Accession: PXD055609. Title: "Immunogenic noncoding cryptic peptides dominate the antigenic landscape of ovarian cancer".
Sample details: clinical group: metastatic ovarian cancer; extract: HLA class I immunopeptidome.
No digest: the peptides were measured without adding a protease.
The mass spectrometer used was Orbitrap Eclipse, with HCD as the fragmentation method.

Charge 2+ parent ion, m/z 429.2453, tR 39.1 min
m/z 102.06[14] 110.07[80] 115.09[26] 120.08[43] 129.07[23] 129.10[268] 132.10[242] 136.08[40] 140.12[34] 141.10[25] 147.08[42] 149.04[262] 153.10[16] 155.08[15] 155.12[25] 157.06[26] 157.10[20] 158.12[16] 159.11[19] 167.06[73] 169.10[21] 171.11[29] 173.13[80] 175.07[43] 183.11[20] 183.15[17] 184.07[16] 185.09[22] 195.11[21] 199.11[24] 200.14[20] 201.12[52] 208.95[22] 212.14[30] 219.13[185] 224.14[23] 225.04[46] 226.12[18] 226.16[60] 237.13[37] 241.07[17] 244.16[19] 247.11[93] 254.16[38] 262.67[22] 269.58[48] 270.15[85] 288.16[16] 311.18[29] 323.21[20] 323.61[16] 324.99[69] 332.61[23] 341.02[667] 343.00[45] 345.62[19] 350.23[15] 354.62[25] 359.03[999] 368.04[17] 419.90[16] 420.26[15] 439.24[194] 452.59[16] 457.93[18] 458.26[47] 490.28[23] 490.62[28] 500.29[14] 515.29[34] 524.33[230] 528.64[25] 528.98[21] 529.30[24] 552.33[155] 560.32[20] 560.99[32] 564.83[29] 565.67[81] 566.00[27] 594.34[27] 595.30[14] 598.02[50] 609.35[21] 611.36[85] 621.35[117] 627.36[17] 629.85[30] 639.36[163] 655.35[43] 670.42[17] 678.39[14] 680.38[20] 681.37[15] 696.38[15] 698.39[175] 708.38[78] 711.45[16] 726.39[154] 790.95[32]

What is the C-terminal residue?
Leucine or isoleucine, i.e. L/I.

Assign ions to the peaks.
y1 +L at 132.10, y2 +S at 219.13, b2 +RP at 254.16, b5 +GAG at 439.24, b6 +I at 552.33, b7 +S at 639.36, b8 +S at 726.39, y2-H2O at 201.12, y3-H2O at 288.16, y5-H2O at 458.26, y6-H2O at 529.30, b2-NH3 at 237.13, b7-H2O at 621.35, b8-H2O at 708.38, a6 at 524.33, a7 at 611.36, a8 at 698.39, PGA internal at 226.12

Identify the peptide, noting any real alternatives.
{"RPGAGISSL": "99%"}

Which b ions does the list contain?
b2, b5, b6, b7 and b8.

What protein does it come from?
Serine protease 53 (PRSS53, Q2L4Q9), residues 423 to 431.